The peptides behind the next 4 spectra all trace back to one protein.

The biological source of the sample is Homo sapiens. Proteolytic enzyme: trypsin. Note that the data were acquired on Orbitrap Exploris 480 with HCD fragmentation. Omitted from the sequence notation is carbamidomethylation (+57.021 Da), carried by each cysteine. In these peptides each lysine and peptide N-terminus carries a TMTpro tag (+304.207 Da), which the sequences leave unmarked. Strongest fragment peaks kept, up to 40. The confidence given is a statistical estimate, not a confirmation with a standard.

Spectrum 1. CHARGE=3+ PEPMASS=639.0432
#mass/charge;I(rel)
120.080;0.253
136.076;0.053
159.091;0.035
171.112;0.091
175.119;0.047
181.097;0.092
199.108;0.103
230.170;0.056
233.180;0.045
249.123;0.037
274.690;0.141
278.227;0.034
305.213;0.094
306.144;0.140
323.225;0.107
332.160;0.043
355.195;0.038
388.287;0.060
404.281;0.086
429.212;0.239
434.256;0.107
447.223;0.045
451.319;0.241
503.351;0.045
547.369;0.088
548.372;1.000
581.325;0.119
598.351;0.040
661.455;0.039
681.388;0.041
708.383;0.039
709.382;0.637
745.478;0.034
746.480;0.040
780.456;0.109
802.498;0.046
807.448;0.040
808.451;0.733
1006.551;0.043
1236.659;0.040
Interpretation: EFQVPTFTIPK
Estimated probability: 99%
Close rivals: none found
Fragment annotation: 451.319 -> y(1) +K; 548.372 -> y(2) +P; 274.690 -> y(2)^2+; 661.455 -> y(3) +I; 434.256 -> b(1) +E; 581.325 -> b(2) +F; 709.382 -> b(3) +Q; 808.451 -> b(4) +V; 1006.551 -> b(6) +PT; 745.478 -> y(4)-NH3; 1236.659 -> b(8)-H2O; 681.388 -> a(3); 780.456 -> a(4); 171.112 -> internal PT-CO; 181.097 -> internal PT-H2O; 199.108 -> internal PT; 249.123 -> internal TF; 447.223 -> internal PTFT; 120.080 -> imm(F); 305.213 -> whole tag

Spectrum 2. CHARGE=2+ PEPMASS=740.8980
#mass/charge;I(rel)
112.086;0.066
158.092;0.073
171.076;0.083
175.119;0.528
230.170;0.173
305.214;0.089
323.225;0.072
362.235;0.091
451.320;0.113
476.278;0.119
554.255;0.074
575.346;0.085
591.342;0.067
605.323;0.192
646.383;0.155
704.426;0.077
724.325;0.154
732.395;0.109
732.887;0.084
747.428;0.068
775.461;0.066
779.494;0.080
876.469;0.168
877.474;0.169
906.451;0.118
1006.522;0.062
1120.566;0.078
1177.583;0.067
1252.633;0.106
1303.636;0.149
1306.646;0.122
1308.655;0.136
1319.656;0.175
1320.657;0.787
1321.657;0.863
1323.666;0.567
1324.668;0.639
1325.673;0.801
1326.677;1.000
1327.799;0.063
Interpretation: GNVATEISTER
Estimated probability: 99%
Close rivals: none found
Fragment annotation: 175.119 -> y(1) +R; 605.323 -> y(5); 906.451 -> y(8) +ATE; 362.235 -> b(1) +G; 476.278 -> b(2) +N; 575.346 -> b(3) +V; 646.383 -> b(4) +A; 747.428 -> b(5) +T; 876.469 -> b(6) +E; 158.092 -> y(1)-NH3; 112.086 -> imm(R-NH3); 305.214 -> whole tag; 877.474 -> b(6) M+1

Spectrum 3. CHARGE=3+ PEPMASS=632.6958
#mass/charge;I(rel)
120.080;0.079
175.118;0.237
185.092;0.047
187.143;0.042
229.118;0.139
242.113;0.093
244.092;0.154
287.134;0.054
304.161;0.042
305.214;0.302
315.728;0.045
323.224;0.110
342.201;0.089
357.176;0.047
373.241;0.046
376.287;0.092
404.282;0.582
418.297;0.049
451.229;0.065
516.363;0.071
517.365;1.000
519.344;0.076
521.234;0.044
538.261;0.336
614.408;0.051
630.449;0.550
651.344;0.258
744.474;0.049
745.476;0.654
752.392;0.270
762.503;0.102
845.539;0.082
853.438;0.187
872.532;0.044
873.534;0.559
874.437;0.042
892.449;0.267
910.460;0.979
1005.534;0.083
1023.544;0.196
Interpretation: VLLDQLGTTISFER
Estimated probability: 99%
Close rivals: none found
Fragment annotation: 175.118 -> y(1) +R; 304.161 -> y(2) +E; 451.229 -> y(3) +F; 538.261 -> y(4) +S; 651.344 -> y(5) +I; 752.392 -> y(6) +T; 853.438 -> y(7) +T; 910.460 -> y(8) +G; 1023.544 -> y(9) +L; 404.282 -> b(1) +V; 517.365 -> b(2) +L; 630.449 -> b(3) +L; 745.476 -> b(4) +D; 873.534 -> b(5) +Q; 287.134 -> y(2)-NH3; 521.234 -> y(4)-NH3; 892.449 -> y(8)-H2O; 1005.534 -> y(9)-H2O; 376.287 -> a(1); 845.539 -> a(5); 229.118 -> internal LD; 244.092 -> internal DQ; 342.201 -> internal LLD; 357.176 -> internal LDQ; 120.080 -> imm(F); 305.214 -> whole tag

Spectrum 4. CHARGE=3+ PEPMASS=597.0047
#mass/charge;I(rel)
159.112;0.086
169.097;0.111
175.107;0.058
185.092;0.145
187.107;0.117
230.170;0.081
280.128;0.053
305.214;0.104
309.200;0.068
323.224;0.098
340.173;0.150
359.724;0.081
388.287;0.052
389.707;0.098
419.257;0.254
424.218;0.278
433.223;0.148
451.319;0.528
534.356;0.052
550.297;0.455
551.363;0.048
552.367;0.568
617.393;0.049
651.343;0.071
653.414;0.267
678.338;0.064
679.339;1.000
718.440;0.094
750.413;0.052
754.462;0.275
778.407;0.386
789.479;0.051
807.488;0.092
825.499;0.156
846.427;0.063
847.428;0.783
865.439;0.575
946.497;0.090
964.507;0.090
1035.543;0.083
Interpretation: NMEVSVATTTK
Estimated probability: 99%
Close rivals: none found
Fragment annotation: 451.319 -> y(1) +K; 552.367 -> y(2) +T; 653.414 -> y(3) +T; 754.462 -> y(4) +T; 825.499 -> y(5) +A; 419.257 -> b(1) +N; 550.297 -> b(2) +M; 679.339 -> b(3) +E; 778.407 -> b(4) +V; 865.439 -> b(5) +S; 964.507 -> b(6) +V; 1035.543 -> b(7) +A; 534.356 -> y(2)-H2O; 807.488 -> y(5)-H2O; 847.428 -> b(5)-H2O; 946.497 -> b(6)-H2O; 651.343 -> a(3); 750.413 -> a(4); 159.112 -> internal VS-CO; 169.097 -> internal VS-H2O; 187.107 -> internal VS; 305.214 -> whole tag

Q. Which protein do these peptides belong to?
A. Apolipoprotein B-100 (APOB, P04114).